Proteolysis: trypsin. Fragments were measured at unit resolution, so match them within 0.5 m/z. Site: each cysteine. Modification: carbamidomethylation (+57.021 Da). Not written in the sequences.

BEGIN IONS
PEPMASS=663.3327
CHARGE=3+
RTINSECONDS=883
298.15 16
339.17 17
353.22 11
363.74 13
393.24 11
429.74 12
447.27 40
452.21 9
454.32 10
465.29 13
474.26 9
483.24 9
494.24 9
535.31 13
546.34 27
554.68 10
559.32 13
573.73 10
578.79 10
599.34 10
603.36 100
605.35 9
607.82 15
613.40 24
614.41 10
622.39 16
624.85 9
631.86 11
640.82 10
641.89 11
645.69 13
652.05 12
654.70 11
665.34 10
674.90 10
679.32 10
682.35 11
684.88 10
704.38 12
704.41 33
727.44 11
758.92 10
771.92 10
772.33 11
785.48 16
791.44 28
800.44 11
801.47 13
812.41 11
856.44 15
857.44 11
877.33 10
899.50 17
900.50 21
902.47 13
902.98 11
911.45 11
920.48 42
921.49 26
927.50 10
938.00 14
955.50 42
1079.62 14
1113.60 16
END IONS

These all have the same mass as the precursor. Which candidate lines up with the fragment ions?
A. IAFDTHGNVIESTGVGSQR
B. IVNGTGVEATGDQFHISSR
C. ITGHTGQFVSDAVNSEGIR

(A)

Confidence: 99%
Identified fragments: 546.34 y5 | 603.36 y6 | 704.41 y7 | 791.44 y8 | 920.48 y9 | 938.00 y18²⁺ | 856.44 b8 | 955.50 b9 | 599.34 b11²⁺ | 447.27 y4 or b4 | 902.47 y17²⁺ or y9-H2O | 921.49 y9 13C